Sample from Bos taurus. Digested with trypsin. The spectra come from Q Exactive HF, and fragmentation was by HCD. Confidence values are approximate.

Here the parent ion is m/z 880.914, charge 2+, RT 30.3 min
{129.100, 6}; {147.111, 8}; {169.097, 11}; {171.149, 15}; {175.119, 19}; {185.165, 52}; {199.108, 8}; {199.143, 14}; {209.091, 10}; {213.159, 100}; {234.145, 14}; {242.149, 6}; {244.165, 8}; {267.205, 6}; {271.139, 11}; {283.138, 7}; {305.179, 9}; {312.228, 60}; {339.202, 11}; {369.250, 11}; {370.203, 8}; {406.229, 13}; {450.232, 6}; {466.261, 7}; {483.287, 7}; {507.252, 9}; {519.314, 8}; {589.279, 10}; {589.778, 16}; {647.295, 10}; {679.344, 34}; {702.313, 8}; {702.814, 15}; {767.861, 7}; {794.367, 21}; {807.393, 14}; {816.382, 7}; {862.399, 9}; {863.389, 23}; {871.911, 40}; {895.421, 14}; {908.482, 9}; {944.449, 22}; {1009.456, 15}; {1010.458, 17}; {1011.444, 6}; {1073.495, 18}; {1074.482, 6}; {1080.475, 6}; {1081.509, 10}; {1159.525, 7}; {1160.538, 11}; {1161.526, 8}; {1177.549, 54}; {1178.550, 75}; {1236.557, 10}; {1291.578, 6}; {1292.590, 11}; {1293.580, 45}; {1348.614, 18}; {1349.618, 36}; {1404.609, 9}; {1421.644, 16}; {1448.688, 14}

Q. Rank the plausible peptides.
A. EPIQGYEHNEEFLR [99%]

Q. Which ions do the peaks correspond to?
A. y1 +R (175.119), y6 (807.393), y7 +H (944.449), y8 +E (1073.495), y9 +Y (1236.557), y10 +G (1293.580), y10++ (647.295), y11 +Q (1421.644), y12++ +I (767.861), y13++ +P (816.382), y11-NH3 (1404.609), y11-H2O++ (702.313), y11-NH3++ (702.814), b2-H2O (209.091), b4-H2O (450.232), b5-H2O (507.252), a2 (199.108), parent-H2O++ (871.911), internal PIQ (339.202)
Likely co-fragmented peptide: VIVVGNPANTNC[Carbamidomethyl]LTASK [z=2] - y1 (147.111), b2 (213.159), y2 (234.145), y3 (305.179), b3 (312.228), y4 (406.229), y5 (519.314), y6 (679.344)